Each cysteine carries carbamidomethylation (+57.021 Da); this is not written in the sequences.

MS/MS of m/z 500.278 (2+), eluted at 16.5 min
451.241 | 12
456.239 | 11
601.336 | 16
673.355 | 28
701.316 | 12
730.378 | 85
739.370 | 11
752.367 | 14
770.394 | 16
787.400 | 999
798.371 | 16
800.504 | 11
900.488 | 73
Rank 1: VIGGGDGGVLR (90%)
Modified residues: none
Intensity explained: 92%
Species: Periconia digitata
Neutral mass: 998.541 Da
Peptide ends: one end was not made by the enzyme
Stretches of unproven order: G5-R11
Peak labels: 787.40 = y9 | 730.38 = y8 | 900.49 = y10 | 673.36 = y7 | 770.39 = y9-NH3

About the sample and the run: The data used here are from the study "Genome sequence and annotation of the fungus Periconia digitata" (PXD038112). Sample: Periconia digitata. Conditions of this sample: strain: Y3 (CNCM I-4278); material: mycelium. Protein cleavage by trypsin. Instrument of acquisition: timsTOF Pro.